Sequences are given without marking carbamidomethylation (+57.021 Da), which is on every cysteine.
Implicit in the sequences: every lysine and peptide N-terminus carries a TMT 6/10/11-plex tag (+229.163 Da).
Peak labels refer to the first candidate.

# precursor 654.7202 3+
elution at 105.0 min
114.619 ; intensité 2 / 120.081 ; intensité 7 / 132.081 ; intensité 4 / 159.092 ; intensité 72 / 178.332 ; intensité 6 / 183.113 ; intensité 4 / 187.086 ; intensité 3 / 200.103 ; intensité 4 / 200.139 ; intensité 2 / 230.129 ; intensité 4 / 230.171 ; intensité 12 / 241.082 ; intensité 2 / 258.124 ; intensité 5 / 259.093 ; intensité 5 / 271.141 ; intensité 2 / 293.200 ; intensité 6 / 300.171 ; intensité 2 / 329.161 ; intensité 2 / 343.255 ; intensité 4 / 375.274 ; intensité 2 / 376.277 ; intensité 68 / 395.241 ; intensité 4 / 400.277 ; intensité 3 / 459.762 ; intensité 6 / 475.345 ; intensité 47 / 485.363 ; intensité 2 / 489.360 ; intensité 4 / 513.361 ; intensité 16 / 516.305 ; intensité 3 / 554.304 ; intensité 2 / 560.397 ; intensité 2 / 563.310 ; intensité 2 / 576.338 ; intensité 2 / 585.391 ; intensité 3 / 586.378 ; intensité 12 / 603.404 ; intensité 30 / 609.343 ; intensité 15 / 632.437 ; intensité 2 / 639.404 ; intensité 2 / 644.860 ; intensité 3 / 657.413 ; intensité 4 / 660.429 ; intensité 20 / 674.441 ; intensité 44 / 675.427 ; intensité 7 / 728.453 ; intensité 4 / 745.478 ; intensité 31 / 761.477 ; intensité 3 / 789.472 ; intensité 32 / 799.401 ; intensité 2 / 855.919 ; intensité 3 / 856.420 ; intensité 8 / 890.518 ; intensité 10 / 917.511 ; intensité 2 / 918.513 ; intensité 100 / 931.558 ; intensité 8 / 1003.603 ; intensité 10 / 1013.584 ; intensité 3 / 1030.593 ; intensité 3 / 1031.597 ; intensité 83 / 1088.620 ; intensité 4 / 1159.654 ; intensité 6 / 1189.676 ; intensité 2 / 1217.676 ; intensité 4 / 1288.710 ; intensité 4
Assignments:
918.51: b6
1031.60: b7
159.09: immonium W
376.28: y1
475.35: y2
674.44: y4
789.47: b5
745.48: y5
603.40: y3
660.43: b4
513.36: b3
586.38: y3-17
230.17: intact tag
1003.60: a7
890.52: a6
931.56: y6
120.08: immonium F
258.12: internal-WA
259.09: internal-EE
200.10: internal-AQ
657.41: y4-17
1217.68: b8
1288.71: b9
230.13: internal-WA-28
728.45: y5-17
343.26: b1
1013.58: b7-18
761.48: a5
585.39: y3-18
400.28: b2
1189.68: a8
485.36: a3
241.08: internal-EE-18
329.16: internal-WAA
632.44: a4
271.14: internal-AAQ
300.17: internal-LW
Candidate: LGLFEELWAAQVK - 0.99
Chemical formula: C88[13C]8H150N18[15N]2O23; Calculated monoisotopic mass: 1961.1392 Da; Error: -0.2 ppm; Matched intensity: 86%; Measured neutral mass: 1961.139 Da; Order not shown by the fragments: none

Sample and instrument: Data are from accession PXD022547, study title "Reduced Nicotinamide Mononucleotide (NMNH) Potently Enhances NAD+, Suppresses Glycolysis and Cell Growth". The material is from Homo sapiens. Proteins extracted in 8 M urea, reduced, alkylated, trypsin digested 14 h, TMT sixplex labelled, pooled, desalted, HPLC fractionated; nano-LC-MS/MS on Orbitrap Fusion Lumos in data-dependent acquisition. The sample: material: cultured cells. The protein sample was treated with trypsin for digestion. The instrument in this experiment was Orbitrap Fusion Lumos; ions were fragmented by HCD.